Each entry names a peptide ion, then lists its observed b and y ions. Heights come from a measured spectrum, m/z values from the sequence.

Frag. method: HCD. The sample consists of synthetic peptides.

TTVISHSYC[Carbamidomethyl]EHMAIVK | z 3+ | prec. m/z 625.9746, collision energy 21
147.113 / 16.0 [y1]
203.103 / 28.0 [b2]
246.181 / 3.0 [y2]
302.171 / 17.0 [b3]
415.255 / 12.0 [b4]
430.302 / 3.0 [y4]
502.287 / 6.0 [b5]
561.343 / 7.0 [y5]
575.773 / 6.0 [y9++]
619.289 / 20.0 [y10++]
658.290 / 7.0 [b11++]
687.818 / 55.0 [y11++]
698.402 / 4.0 [y6]
723.811 / 5.0 [b12++]
731.334 / 84.0 [y12++]
759.329 / 11.0 [b13++]
787.876 / 73.0 [y13++]
815.871 / 16.0 [b14++]
837.411 / 100.0 [y14++]
865.405 / 36.0 [b15++]
887.934 / 6.0 [y15++]

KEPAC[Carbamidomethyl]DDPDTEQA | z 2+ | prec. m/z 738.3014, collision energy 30
218.114 / 79.0 [y2]
258.145 / 21.0 [b2]
426.235 / 17.0 [b4]
565.227 / 34.0 [b10++]
586.265 / 15.0 [b5]
629.748 / 22.0 [b11++]
660.284 / 18.0 [y6]
701.292 / 27.0 [b6]
816.319 / 100.0 [b7]
1028.399 / 58.0 [b9]
1129.447 / 52.0 [b10]
1218.458 / 11.0 [y11]
1258.489 / 71.0 [b11]

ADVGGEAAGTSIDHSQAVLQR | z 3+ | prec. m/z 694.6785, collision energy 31
175.119 / 13.0 [y1]
187.071 / 25.0 [b2]
286.140 / 11.0 [b3]
343.161 / 17.0 [b4]
416.262 / 17.0 [y3]
529.225 / 8.0 [b6]
583.817 / 13.0 [y10++]
677.857 / 16.0 [y12++]
706.368 / 52.0 [y13++]
741.887 / 56.0 [y14++]
777.405 / 53.0 [y15++]
841.926 / 9.0 [y16++]
870.437 / 35.0 [y17++]
890.429 / 19.0 [b19++]
898.948 / 100.0 [y18++]
1053.544 / 37.0 [y9]
1166.628 / 15.0 [y10]
1253.660 / 18.0 [y11]
1411.729 / 12.0 [y13]

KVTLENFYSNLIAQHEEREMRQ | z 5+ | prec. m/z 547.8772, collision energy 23
147.076 / 6.0 [y1]
228.171 / 2.0 [b2]
286.176 / 2.0 [b5++]
329.218 / 2.0 [b3]
343.198 / 2.0 [b6++]
416.732 / 4.0 [b7++]
424.706 / 2.0 [y6++]
438.539 / 4.0 [y10+++]
442.302 / 10.0 [b4]
476.233 / 12.0 [y11+++]
513.928 / 7.0 [y12+++]
551.942 / 15.0 [y13+++]
557.757 / 3.0 [y8++]
571.345 / 10.0 [b5]
580.953 / 100.0 [y14+++]
621.786 / 4.0 [y9++]
635.307 / 72.0 [y15+++]
657.304 / 25.0 [y10++]
684.330 / 14.0 [y16+++]
685.388 / 24.0 [b6]
713.846 / 18.0 [y11++]
722.345 / 5.0 [y17+++]
747.404 / 2.0 [b13++]
770.388 / 6.0 [y12++]
827.410 / 4.0 [y13++]
832.456 / 16.0 [b7]
870.926 / 5.0 [y14++]
952.458 / 2.0 [y15++]

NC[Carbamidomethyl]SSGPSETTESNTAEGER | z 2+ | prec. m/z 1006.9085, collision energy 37
175.119 / 25.0 [y1]
275.081 / 88.0 [b2]
361.183 / 55.0 [y3]
362.113 / 12.0 [b3]
490.226 / 11.0 [y4]
561.263 / 23.0 [y5]
662.310 / 10.0 [y6]
776.353 / 25.0 [y7]
782.840 / 6.0 [y15++]
863.385 / 76.0 [y8]
992.428 / 38.0 [y9]
1093.476 / 52.0 [y10]
1194.523 / 100.0 [y11]
1323.566 / 29.0 [y12]
1410.598 / 20.0 [y13]
1507.651 / 50.0 [y14]
1564.672 / 37.0 [y15]
1651.704 / 20.0 [y16]
1738.736 / 18.0 [y17]

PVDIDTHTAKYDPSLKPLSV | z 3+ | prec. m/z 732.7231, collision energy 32
118.086 / 4.0 [y1]
197.128 / 61.0 [b2]
205.118 / 19.0 [y2]
312.155 / 81.0 [b3]
318.202 / 6.0 [y3]
389.690 / 6.0 [b7++]
415.255 / 100.0 [y4]
420.763 / 19.0 [y8++]
425.239 / 10.0 [b4]
440.214 / 10.0 [b8++]
475.733 / 3.0 [b9++]
539.780 / 12.0 [b10++]
540.266 / 27.0 [b5]
543.350 / 27.0 [y5]
621.312 / 16.0 [b11++]
623.856 / 3.0 [y11++]
641.314 / 4.0 [b6]
656.434 / 5.0 [y6]
659.374 / 2.0 [y12++]
678.825 / 46.0 [b12++]
709.898 / 2.0 [y13++]
743.466 / 6.0 [y7]
770.868 / 7.0 [b14++]
778.373 / 11.0 [b7]
827.410 / 11.0 [b15++]
828.951 / 10.0 [y15++]
840.519 / 77.0 [y8]
879.421 / 7.0 [b8]
886.465 / 12.0 [y16++]
891.457 / 14.0 [b16++]
943.007 / 6.0 [y17++]
950.458 / 11.0 [b9]
955.546 / 9.0 [y9]
996.525 / 2.0 [b18++]
1000.520 / 30.0 [y18++]
1050.055 / 10.0 [y19++]
1078.553 / 4.0 [b10]
1118.609 / 10.0 [y10]
1246.704 / 4.0 [y11]
1317.741 / 5.0 [y12]
1356.643 / 11.0 [b12]
1418.789 / 5.0 [y13]

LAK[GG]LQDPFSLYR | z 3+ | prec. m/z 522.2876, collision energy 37
175.119 / 16.0 [y1]
185.128 / 9.0 [b2]
270.679 / 1.0 [b4++]
338.182 / 12.0 [y2]
391.713 / 13.0 [y6++]
392.222 / 5.0 [b6++]
427.266 / 28.0 [b3]
451.266 / 16.0 [y3]
538.298 / 100.0 [y4]
540.350 / 9.0 [b4]
668.409 / 3.0 [b5]
685.367 / 52.0 [y5]
782.420 / 76.0 [y6]
783.436 / 35.0 [b6]
897.446 / 9.0 [y7]
1025.505 / 6.0 [y8]
1138.589 / 5.0 [y9]

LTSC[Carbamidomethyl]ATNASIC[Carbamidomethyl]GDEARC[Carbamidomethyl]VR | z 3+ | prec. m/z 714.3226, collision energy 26
215.139 / 20.0 [b2]
395.703 / 3.0 [y6++]
462.202 / 3.0 [b4]
481.727 / 2.0 [y8++]
533.239 / 2.0 [b5]
561.743 / 4.0 [y9++]
618.285 / 4.0 [y10++]
661.801 / 21.0 [y11++]
697.319 / 18.0 [y12++]
754.341 / 24.0 [y13++]
790.399 / 2.0 [y6]
804.865 / 55.0 [y14++]
840.383 / 54.0 [y15++]
920.398 / 28.0 [y16++]
963.914 / 100.0 [y17++]
1014.438 / 18.0 [y18++]

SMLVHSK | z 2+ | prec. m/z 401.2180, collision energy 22
147.113 / 2.0 [y1]
219.080 / 35.0 [b2]
234.145 / 6.0 [y2]
292.182 / 9.0 [y5++]
332.164 / 8.0 [b3]
357.702 / 13.0 [y6++]
371.204 / 14.0 [y3]
470.272 / 28.0 [y4]
568.291 / 3.0 [b5]
583.356 / 100.0 [y5]
655.323 / 2.0 [b6]
714.397 / 5.0 [y6]

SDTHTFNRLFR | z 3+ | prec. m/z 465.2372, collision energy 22
175.119 / 3.4 [y1]
203.066 / 22.4 [b2]
304.114 / 5.2 [b3]
353.211 / 3.4 [y5++]
426.746 / 20.7 [y6++]
435.271 / 3.4 [y3]
441.173 / 8.6 [b4]
477.269 / 89.6 [y7++]
480.220 / 3.4 [b8++]
542.221 / 3.4 [b5]
545.799 / 70.7 [y8++]
596.323 / 100.0 [y9++]
610.296 / 1.7 [b10++]
653.836 / 15.5 [y10++]

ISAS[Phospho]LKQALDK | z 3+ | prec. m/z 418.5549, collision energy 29
147.113 / 100.0 [y1]
201.123 / 32.0 [b2]
262.140 / 70.0 [y2]
351.711 / 9.0 [y6++]
375.224 / 13.0 [y3]
408.253 / 20.0 [y7++]
446.261 / 26.0 [y4]
491.752 / 9.0 [y8++]
570.787 / 51.0 [y10++]
574.320 / 47.0 [y5]
702.414 / 47.0 [y6]
815.499 / 61.0 [y7]

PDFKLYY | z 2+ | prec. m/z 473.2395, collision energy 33
182.081 / 100.0 [y1]
213.087 / 99.0 [b2]
301.171 / 6.0 [b5++]
345.145 / 50.0 [y2]
360.155 / 45.0 [b3]
382.703 / 19.0 [b6++]
458.229 / 5.0 [y3]
488.250 / 48.0 [b4]
586.324 / 24.0 [y4]
601.334 / 51.0 [b5]
733.392 / 30.0 [y5]
764.398 / 19.0 [b6]
848.419 / 33.0 [y6]